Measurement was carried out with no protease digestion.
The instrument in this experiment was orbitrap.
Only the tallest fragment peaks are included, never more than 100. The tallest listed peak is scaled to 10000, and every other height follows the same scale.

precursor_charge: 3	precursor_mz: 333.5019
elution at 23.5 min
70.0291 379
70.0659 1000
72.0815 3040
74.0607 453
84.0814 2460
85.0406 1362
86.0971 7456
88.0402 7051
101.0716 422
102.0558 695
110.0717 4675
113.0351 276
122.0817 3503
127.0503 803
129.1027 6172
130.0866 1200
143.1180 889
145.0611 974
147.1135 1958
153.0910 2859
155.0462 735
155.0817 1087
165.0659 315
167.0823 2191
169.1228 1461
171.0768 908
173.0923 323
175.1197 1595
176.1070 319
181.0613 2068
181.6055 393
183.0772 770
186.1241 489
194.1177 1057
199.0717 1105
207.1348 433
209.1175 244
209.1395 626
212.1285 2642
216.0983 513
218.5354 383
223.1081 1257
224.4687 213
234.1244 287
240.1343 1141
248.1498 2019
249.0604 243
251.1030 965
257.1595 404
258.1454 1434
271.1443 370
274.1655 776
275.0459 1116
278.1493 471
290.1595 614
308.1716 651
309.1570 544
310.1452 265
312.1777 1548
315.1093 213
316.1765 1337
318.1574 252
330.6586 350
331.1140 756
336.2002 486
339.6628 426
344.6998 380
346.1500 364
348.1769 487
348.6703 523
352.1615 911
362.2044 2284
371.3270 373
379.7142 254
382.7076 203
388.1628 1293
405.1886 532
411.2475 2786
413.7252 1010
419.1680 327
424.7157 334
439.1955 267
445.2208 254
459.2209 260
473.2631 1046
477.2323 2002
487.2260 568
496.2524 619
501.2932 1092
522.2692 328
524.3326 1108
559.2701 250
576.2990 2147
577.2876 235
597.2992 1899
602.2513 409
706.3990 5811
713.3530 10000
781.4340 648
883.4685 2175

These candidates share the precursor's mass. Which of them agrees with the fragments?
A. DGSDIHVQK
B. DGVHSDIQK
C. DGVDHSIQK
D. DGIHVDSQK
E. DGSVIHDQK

(D)

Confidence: 99%
Fragment annotation: 72.0815 imm. V, 74.0607 y1^2, 84.0814 imm. K-NH3, 86.0971 imm. L/I, 88.0402 a1, 101.0716 imm. Q, 110.0717 imm. H, 129.1027 y1-H2O, 130.0866 y1-NH3, 145.0611 a2, 147.1135 y1, 155.0462 b2-H2O, 173.0923 y3-NH3^2, 181.6055 y3^2, 216.0983 int(SQ), 257.1595 y2-H2O, 258.1454 a3, 308.1716 int(GIH), 310.1452 b6-H2O^2, 348.1769 y6-H2O^2, 348.6703 y6-NH3^2, 352.1615 int(HVD), 362.2044 y3, 405.1886 b4-H2O, 413.7252 y7^2, 439.1955 int(HVDS), 459.2209 y4-H2O, 477.2323 y4, 522.2692 b5, 559.2701 y5-NH3, 576.2990 y5, 713.3530 y6, 883.4685 y8